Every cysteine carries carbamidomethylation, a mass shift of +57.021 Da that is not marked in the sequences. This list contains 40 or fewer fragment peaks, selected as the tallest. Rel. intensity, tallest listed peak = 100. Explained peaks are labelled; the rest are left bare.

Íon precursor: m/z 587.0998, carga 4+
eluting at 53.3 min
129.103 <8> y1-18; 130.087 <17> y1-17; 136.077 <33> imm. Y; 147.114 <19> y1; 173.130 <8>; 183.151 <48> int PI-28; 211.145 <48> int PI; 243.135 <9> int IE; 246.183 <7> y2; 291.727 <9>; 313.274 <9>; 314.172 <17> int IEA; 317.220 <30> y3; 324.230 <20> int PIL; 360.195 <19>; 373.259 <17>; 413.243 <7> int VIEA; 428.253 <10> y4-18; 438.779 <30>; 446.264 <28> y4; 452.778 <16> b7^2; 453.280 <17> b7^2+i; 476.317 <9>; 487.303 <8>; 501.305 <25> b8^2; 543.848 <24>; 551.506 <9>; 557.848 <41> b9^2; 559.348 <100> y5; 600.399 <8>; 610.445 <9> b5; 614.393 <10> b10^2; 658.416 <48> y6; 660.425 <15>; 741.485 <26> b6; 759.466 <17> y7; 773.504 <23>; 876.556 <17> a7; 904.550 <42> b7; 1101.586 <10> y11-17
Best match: RKVLLMYPILSTGNTVIEAVK - 99%
Mass error: +6.3 ppm | Bonds covered: 13 of 20 | Source protein: Uracil phosphoribosyltransferase homolog (UPRT, Q96BW1) | Location: 232-252 | Species: Homo sapiens | Precursor neutral mass: 2344.370 Da | Order taken from the database: R1-L5, S11-N14

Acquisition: Sample origin: Homo sapiens. Proteins were proteolysed with trypsin. Fragmentation used: HCD.